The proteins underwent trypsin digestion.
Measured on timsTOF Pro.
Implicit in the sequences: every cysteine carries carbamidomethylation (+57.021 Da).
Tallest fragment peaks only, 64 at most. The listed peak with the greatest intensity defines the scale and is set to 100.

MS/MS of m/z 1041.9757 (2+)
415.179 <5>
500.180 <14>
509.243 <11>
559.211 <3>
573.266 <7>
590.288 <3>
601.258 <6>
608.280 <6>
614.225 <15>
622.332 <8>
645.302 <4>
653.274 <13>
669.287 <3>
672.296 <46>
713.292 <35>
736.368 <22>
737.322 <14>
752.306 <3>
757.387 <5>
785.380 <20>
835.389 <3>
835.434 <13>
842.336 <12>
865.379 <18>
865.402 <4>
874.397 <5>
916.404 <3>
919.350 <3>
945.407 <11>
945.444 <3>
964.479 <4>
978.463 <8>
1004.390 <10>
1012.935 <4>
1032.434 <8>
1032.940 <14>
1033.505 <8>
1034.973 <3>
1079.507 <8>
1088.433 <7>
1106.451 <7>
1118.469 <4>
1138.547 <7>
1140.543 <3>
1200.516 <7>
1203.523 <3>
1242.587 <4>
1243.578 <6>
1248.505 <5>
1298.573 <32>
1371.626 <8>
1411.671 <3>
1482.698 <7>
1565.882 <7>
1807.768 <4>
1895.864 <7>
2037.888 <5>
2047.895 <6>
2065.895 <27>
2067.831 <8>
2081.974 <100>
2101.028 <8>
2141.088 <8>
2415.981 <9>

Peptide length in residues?
It has 18 residues.

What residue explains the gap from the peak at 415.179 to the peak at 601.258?
Observed 186.079, residue mass 186.079, matched to tryptophan (W).

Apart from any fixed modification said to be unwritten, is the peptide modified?
No reportable modification.

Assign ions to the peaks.
509.243 → y4
622.332 → y5
736.368 → y6
835.434 → y7
964.479 → y8
1138.547 → y10
1298.573 → y11
1411.671 → y12
1482.698 → y13
415.179 → b4
601.258 → b5
672.296 → b6
785.380 → b7
945.407 → b8
1032.434 → b9
1248.505 → b11
1033.505 → y9-H2O
573.266 → a5
757.387 → a7

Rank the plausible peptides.
1) DALDWAICSSEVNLNYGR - near certain